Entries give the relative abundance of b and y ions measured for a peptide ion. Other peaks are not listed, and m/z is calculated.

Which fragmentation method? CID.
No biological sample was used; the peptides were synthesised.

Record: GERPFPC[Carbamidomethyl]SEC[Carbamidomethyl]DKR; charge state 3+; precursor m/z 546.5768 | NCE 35
152.111	1	y2^2
172.090	1	b3^2
175.119	12	y1
187.071	1	b2
220.616	1	b4^2
289.639	6	y4^2
294.150	1	b5^2
303.214	85	y2
343.172	38	b3
354.161	2	y5^2
397.677	12	y6^2
418.241	7	y3
422.692	11	b7^2
440.225	4	b4
466.208	7	b8^2
477.692	2	y7^2
526.218	33	y8^2
530.729	9	b9^2
578.271	28	y4
587.294	100	b5
599.753	1	y9^2
610.745	5	b10^2
648.279	16	y10^2
668.258	38	b11^2
684.346	2	b6
707.314	21	y5
726.330	4	y11^2
732.306	3	b12^2
794.346	44	y6
844.377	16	b7
931.409	8	b8
954.377	10	y7
1051.430	5	y8
1060.452	10	b9
1220.482	1	b10
1335.509	6	b11

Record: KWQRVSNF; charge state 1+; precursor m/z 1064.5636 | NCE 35
315.182	3	b2
367.161	3	y3
443.240	4	b3
466.230	1	y4
599.341	37	b4
622.331	11	y5
698.410	17	b5
750.389	16	y6
785.442	10	b6
899.485	100	b7
936.469	17	y7

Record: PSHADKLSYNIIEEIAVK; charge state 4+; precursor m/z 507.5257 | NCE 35
147.113	1	y1
159.113	1	y3^2
185.092	1	b2
197.098	1	b4^2
246.181	3	y2
254.611	1	b5^2
279.480	1	b8^3
280.176	1	y5^2
317.218	6	y3
322.151	1	b3
344.697	2	y6^2
371.849	4	b10^3
375.201	1	b7^2
393.188	2	b4
401.239	30	y7^2
409.544	62	b11^3
418.717	1	b8^2
430.302	4	y4
447.238	44	b12^3
457.781	1	y8^2
490.253	14	b13^3
507.296	1	y13^3
508.215	1	b5
514.803	1	y9^2
533.267	3	b14^3
545.638	1	y14^3
557.270	30	b10^2
559.345	12	y5
569.317	1	y15^3
570.961	4	b15^3
594.640	7	b16^3
596.335	1	y10^2
613.812	100	b11^2
627.663	3	b17^3
636.310	1	b6
639.851	1	y11^2
670.354	19	b12^2
688.388	83	y6
696.393	1	y12^2
734.875	5	b13^2
749.394	1	b7
799.396	8	b14^2
801.472	28	y7
836.426	1	b8
853.472	1	y15^2
855.938	2	b15^2
891.457	4	b16^2
914.556	1	y8
965.518	1	y17^2
999.489	1	b9
1028.599	1	y9
1113.532	1	b10
1226.616	1	b11

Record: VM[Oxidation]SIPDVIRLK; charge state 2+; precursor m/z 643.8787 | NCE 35
247.111	7	b2
260.197	2	y2
334.143	8	b3
372.242	4	y6^2
416.298	6	y3
420.769	3	y7^2
447.227	9	b4
477.311	1	y8^2
514.284	1	b9^2
520.827	5	y9^2
529.382	6	y4
544.280	2	b5
594.344	6	y10^2
628.450	13	y5
659.307	1	b6
743.477	2	y6
758.375	1	b7
840.530	100	y7
871.459	1	b8
953.614	4	y8
1027.560	1	b9
1040.646	17	y9
1140.645	4	b10

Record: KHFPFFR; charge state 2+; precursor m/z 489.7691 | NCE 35
175.119	1	y1
266.161	2	b2
283.658	1	y4^2
322.187	1	y2
329.179	1	b5^2
357.192	1	y5^2
402.713	1	b6^2
413.230	3	b3
425.722	100	y6^2
469.256	1	y3
510.282	1	b4
566.309	13	y4
657.351	1	b5
713.377	13	y5
804.419	1	b6
850.436	8	y6

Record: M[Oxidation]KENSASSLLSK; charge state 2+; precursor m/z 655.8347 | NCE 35
234.145	28	y2
276.138	22	b2
339.150	3	b6^2
347.229	20	y3
353.211	3	y7^2
396.727	5	y8^2
405.180	21	b3
426.182	5	b8^2
460.313	11	y4
482.724	14	b9^2
518.269	11	y10^2
519.223	26	b4
539.266	7	b10^2
547.345	20	y5
582.317	18	y11^2
582.782	28	b11^2
606.255	26	b5
634.377	67	y6
677.292	7	b6
705.414	23	y7
764.324	6	b7
792.446	27	y8
851.356	11	b8
906.489	62	y9
964.440	51	b9
1035.532	83	y10
1077.525	100	b10
1163.627	9	y11
1164.557	38	b11

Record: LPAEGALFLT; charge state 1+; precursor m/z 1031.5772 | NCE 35
282.181	1	b3
380.218	1	y3
411.224	3	b4
468.245	3	b5
493.302	2	y4
539.282	26	b6
564.339	1	y5
621.361	1	y6
652.366	28	b7
750.403	4	y7
799.435	100	b8
821.440	3	y8
912.519	92	b9
918.493	5	y9

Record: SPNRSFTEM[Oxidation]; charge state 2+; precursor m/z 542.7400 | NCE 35
166.053	28	y1
185.092	3	b2
228.122	1	b4^2
271.638	1	b5^2
295.096	17	y2
299.135	1	b3
345.172	1	b6^2
393.676	1	y6^2
396.144	41	y3
455.236	28	b4
460.217	25	b8^2
499.224	26	y8^2
542.268	1	b5
543.212	1	y4
630.244	15	y5
689.337	75	b6
786.345	6	y6
790.384	56	b7
900.388	11	y7
919.427	100	b8
997.441	1	y8

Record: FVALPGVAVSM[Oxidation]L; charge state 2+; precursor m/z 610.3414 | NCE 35
247.144	7	b2
279.137	2	y2
318.181	23	b3
366.169	15	y3
431.265	35	b4
465.238	9	y4
528.318	2	b5
536.275	100	y5
585.340	1	b6
635.343	1	y6
684.408	95	b7
692.365	1	y7
755.445	9	b8
789.417	91	y8
854.513	17	b9
902.502	4	y9
941.545	2	b10
973.539	2	y10
1072.607	1	y11
1088.581	1	b11

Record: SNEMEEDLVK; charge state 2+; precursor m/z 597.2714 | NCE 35
202.082	25	b2
246.181	19	y2
302.171	1	y5^2
331.125	32	b3
359.265	13	y3
366.692	2	y6^2
432.213	3	y7^2
462.165	22	b4
474.292	27	y4
496.734	13	y8^2
553.755	10	y9^2
591.208	2	b5
603.335	21	y5
720.250	10	b6
732.377	100	y6
835.277	8	b7
863.418	80	y7
948.362	18	b8
992.461	64	y8
1047.430	32	b9
1106.503	1	y9

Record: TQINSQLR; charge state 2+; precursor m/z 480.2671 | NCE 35
175.119	5	y1
230.114	78	b2
252.150	1	y4^2
288.203	10	y2
309.172	1	y5^2
343.198	24	b3
365.714	1	y6^2
416.262	7	y3
429.743	4	y7^2
457.241	6	b4
503.294	19	y4
544.273	2	b5
617.337	74	y5
672.331	3	b6
730.421	100	y6
785.415	4	b7
858.479	1	y7